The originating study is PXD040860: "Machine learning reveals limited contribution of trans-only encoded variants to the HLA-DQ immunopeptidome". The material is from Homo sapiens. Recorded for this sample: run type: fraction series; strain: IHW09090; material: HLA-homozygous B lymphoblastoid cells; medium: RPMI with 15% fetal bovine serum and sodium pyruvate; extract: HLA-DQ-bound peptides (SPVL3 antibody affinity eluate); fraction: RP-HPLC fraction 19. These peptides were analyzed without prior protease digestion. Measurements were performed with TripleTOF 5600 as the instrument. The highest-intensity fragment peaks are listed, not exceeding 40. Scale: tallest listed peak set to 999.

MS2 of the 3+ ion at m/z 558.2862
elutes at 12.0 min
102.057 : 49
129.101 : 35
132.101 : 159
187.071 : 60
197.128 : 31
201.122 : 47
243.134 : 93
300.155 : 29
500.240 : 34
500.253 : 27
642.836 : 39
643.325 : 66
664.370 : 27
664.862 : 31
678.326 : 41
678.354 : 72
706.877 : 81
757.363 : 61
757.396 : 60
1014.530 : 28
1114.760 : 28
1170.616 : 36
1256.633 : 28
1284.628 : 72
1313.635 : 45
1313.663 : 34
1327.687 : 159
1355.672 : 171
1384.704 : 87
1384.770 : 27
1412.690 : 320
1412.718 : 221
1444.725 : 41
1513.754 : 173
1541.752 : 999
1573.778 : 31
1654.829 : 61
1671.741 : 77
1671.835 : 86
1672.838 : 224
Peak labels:
mz,ion
132.101,y1
187.071,GE internal
197.128,PV internal
201.122,a2
243.134,y2-18
300.155,y3-18
500.240,b4
642.836,b13^2
678.354,b14^2
1170.616,b11
1284.628,b13
1327.687,a14
1355.672,b14
1384.704,a15
1412.690,b15
1444.725,y15
1513.754,a16
1541.752,b16
1573.778,y16
1672.838,precursor
Potential peptides:
* VEDRPVGGRGFGGAGEL (0.99)
Mods: none | Molecular formula: C71H113N23O24 | Precursor error: +2.3 ppm | Share of listed intensity explained: 72% | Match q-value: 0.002 | Protein: Golgi membrane protein 1 (GOLM1, Q8NBJ4) | Taxon: Homo sapiens